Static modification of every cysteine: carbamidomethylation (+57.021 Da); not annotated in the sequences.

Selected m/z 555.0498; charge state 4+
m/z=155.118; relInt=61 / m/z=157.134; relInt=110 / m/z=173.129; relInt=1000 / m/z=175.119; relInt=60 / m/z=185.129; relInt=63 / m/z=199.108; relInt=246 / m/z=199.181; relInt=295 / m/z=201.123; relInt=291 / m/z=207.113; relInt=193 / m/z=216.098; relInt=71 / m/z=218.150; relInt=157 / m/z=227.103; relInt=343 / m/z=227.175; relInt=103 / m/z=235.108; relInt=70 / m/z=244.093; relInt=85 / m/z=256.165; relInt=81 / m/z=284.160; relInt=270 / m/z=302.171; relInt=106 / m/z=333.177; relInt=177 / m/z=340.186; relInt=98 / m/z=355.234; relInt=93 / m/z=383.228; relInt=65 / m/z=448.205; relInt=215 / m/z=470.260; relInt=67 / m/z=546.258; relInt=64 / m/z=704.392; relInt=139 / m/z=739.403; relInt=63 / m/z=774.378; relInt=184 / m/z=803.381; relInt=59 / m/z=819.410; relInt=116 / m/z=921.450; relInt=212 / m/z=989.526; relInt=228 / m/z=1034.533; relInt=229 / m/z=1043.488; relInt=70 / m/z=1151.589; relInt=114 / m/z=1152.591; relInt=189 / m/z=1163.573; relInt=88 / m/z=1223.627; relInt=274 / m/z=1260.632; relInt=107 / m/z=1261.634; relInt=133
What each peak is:
333.18: y3
448.21: y4
704.39: y6
989.53: y9
1152.59: y10
1223.63: y11
227.18: b2
470.26: b4
739.40: b7
199.18: a2
256.17: internal-AAI
Peptide: IINEPTAAAIAYGLDKKDGEK
Confidence in the match: secure, 99%
Not ruled out: none
Mods: none
Calculated mass: 2216.1689 Da
Bonds covered: 9 of 20
Protein match: Putative heat shock protein 70 (Hsp70) (G4V910)
Protein's organism: Schistosoma mansoni
Order taken from the database: N3-E4, P5-A7, A8-I10, G13-D15, G19-K21

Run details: The material is from Schistosoma mansoni. The sample: material: esophageal fragment; time: adult, 45 days after mouse infection. Digestion of the proteins employed trypsin.